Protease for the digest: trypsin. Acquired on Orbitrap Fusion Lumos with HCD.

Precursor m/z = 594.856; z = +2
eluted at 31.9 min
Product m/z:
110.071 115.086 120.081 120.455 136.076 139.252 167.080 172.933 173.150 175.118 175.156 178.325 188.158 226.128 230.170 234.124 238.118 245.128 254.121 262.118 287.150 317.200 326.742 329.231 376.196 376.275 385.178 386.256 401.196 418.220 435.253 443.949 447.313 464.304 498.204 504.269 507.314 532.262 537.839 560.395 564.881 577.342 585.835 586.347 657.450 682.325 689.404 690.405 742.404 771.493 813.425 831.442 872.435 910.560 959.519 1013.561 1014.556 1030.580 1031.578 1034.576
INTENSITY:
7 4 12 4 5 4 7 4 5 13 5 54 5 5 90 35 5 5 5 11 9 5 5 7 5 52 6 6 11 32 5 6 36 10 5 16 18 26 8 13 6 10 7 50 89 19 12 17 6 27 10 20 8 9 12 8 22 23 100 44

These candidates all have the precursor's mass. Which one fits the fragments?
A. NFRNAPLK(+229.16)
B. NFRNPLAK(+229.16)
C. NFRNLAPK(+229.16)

B, namely NFRNPLAK(+229.16).

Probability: 0.99
Assigned peaks:
120.081: Imm-F
230.170: whole tag
234.124: a2+
262.118: b2+
329.231: y4++
376.275: y1+
386.256: y5++
401.196: b3-NH3+
418.220: b3+
447.313: y2+
464.304: y6++
504.269: a4+
532.262: b4+
537.839: y7++
560.395: y3+
586.347: prec-NH3++
657.450: y4+
742.404: b6+
771.493: y5+
813.425: b7+
910.560: y6-NH3+